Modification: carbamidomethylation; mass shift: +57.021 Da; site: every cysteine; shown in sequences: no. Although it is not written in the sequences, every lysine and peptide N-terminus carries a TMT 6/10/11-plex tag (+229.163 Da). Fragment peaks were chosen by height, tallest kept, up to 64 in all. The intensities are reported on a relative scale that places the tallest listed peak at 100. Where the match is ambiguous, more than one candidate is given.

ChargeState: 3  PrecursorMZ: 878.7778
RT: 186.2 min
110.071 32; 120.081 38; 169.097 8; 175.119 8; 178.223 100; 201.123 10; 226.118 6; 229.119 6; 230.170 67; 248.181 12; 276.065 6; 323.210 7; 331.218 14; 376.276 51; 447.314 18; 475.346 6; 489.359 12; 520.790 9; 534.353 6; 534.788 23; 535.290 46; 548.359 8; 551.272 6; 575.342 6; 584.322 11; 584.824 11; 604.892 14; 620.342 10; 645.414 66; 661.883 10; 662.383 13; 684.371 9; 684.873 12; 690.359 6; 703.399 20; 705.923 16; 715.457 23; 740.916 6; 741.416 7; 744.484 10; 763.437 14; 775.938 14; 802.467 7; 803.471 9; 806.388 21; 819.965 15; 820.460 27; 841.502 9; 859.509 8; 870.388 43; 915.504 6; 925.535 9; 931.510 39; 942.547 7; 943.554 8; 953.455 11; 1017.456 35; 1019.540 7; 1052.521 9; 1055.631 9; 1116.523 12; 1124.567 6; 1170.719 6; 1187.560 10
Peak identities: 376.276: y1; 447.314: y2; 548.359: y3; 645.414: y4; 323.210: y4(2+); 744.484: y5; 859.509: y6; 1019.540: y7; 551.272: b3; 870.388: b6; 1017.456: b7; 1116.523: b8; 1187.560: b9; 841.502: y6-H2O; 806.388: b6-CH4SO; 953.455: b7-CH4SO; 1052.521: b8-CH4SO; 120.081: imm. F; 230.170: intact tag
Best hit: M(+15.99)SSFGDFVALSDICDVPTAK - 99%
Modified residues: oxidation on M1
Share of listed intensity explained: 40%
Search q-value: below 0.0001
Species: Mus musculus
Observed mass: 2633.312 Da
Order not fixed by the main ion series: M1-S3, F4-D6, L10-I13

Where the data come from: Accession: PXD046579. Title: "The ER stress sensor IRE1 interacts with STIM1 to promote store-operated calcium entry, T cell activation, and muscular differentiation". Sample species: Mus musculus. Experimental condition: strain: mouse embryonic fibroblasts; material: cells; medium: 25 mM glucose medium; extract: Fe-NTA phosphopeptide enrichment; mixed genotypes: IRE1 knockout and IRE1 knockout with IRE1-HA re-expression. Proteins were cut into peptides with trypsin. Data were collected with HCD fragmentation on Orbitrap Fusion Lumos.